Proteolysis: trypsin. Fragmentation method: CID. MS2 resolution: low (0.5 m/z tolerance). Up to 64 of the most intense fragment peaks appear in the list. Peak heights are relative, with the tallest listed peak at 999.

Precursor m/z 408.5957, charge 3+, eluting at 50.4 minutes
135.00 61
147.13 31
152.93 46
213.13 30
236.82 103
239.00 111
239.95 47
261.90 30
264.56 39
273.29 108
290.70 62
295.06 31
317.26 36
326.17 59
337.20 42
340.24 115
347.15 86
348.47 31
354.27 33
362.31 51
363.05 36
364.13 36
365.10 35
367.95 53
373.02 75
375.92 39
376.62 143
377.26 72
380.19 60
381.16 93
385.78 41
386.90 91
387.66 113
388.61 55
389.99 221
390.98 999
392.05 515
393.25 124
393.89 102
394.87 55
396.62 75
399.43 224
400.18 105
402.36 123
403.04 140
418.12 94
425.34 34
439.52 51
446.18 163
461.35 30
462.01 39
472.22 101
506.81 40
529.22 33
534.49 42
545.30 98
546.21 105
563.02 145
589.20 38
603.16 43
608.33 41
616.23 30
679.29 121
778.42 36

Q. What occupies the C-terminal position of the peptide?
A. Lysine [K].

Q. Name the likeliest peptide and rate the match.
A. VGLKPIAVVEAK - confident, 99%

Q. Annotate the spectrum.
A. 147.13 -> y_1, 273.29 -> y_5++, 340.24 -> b_7++, 347.15 -> y_3, 380.19 -> b_4-H2O, 389.99 -> b_8++, 446.18 -> y_4, 534.49 -> y_10++, 545.30 -> y_5, 563.02 -> y_11++, 608.33 -> b_6, 616.23 -> y_6, 679.29 -> b_7, 778.42 -> b_8

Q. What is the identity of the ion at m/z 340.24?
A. m/z 340.24 = b_7++; the first 7 residues (VGLKPIA), charge 2+.

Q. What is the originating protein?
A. Type I restriction enzyme EcoKI endonuclease subunit (hsdR, P08956), residues 303 to 314.